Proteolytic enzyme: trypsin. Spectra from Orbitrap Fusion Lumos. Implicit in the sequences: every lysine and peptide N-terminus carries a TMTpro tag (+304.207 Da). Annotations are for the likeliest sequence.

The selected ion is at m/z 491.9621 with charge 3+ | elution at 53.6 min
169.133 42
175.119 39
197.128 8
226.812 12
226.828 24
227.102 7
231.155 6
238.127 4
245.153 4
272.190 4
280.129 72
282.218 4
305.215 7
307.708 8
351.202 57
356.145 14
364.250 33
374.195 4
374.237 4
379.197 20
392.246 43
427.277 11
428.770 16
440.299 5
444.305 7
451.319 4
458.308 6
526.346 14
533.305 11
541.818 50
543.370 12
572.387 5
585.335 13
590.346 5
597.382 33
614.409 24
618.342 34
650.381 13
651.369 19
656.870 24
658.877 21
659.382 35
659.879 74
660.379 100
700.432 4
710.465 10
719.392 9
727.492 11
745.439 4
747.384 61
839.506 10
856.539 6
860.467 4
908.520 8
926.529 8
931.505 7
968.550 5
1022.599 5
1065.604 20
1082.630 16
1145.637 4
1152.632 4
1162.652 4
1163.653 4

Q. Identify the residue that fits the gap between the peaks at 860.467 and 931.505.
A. The gap comes to 71.038. The residue that fits is alanine (A), residue mass 71.037.

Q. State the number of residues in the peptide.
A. The peptide is 10 residues long.

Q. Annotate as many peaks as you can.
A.
175.119  y1
444.305  y3
543.370  y4
272.190  y4++
614.409  y5
307.708  y5++
727.492  y6
364.250  y6++
856.539  y7
428.770  y7++
1082.630  y9
541.818  y9++
392.246  b1
618.342  b3
747.384  b4
860.467  b5
931.505  b6
650.381  b9++
427.277  y3-NH3
526.346  y4-NH3
597.382  y5-NH3
710.465  y6-NH3
839.506  y7-NH3
968.550  y8-NH3
1065.604  y9-NH3
533.305  y9-NH3++
590.346  a3
719.392  a4
227.102  int(PE)
356.145  int(PEE)
440.299  int(AVLR)
305.215  tag ion

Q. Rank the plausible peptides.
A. SPEEIAVLRR (secure)

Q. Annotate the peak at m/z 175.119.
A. The peak at m/z 175.119 comes from y1, that is, the last residue (R), charge 1+.

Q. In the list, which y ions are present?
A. y1, y3, y4, y5, y6, y7 and y9.

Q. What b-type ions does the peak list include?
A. b1, b3, b4, b5, b6 and b9.

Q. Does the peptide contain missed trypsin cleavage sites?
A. Count: 1. Location: after R9.